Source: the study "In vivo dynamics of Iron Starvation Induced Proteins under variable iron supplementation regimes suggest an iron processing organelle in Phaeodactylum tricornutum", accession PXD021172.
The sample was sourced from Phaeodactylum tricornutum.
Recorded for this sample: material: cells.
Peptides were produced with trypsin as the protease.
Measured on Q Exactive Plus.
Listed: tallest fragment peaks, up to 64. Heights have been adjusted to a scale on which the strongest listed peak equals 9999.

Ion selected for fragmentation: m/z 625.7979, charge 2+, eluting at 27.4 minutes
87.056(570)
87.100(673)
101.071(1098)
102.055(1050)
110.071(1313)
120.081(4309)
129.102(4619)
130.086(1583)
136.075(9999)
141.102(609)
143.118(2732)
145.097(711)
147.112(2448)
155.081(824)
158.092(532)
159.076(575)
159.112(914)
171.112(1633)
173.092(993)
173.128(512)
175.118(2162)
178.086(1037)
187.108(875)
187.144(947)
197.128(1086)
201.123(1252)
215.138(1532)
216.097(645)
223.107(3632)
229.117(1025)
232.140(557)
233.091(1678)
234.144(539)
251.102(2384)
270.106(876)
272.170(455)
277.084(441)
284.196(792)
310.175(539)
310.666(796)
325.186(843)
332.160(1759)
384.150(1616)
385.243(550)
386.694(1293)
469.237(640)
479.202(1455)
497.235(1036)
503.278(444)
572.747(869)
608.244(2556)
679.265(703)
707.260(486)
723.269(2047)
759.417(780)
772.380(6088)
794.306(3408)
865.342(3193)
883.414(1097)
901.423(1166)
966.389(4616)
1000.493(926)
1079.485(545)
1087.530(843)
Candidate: YSVEPD(cam)NIEK
Conf.: 65%
Alternative assignments: YSVEPDNIE(cam)K, 5%
Peak labels under the best match:
87.056(570) imm N
87.100(673) none
101.071(1098) none
102.055(1050) imm E
110.071(1313) none
120.081(4309) none
129.102(4619) y1-H2O
130.086(1583) y1-NH3
136.075(9999) imm Y
141.102(609) none
143.118(2732) none
145.097(711) none
147.112(2448) y1
155.081(824) none
158.092(532) none
159.076(575) none
159.112(914) none
171.112(1633) none
173.092(993) none
173.128(512) none
175.118(2162) none
178.086(1037) none
187.108(875) none
187.144(947) none
197.128(1086) none
201.123(1252) none
215.138(1532) none
216.097(645) none
223.107(3632) a2
229.117(1025) none
232.140(557) none
233.091(1678) b2-H2O
234.144(539) none
251.102(2384) b2
270.106(876) none
272.170(455) none
277.084(441) none
284.196(792) none
310.175(539) none
310.666(796) none
325.186(843) none
332.160(1759) b3-H2O
384.150(1616) internal PD(cam)N
385.243(550) none
386.694(1293) y6²⁺
469.237(640) none
479.202(1455) none
497.235(1036) internal PD(cam)NI
503.278(444) y4
572.747(869) none
608.244(2556) none
679.265(703) none
707.260(486) none
723.269(2047) none
759.417(780) none
772.380(6088) y6
794.306(3408) none
865.342(3193) none
883.414(1097) y7-H2O
901.423(1166) y7
966.389(4616) none
1000.493(926) y8
1079.485(545) none
1087.530(843) y9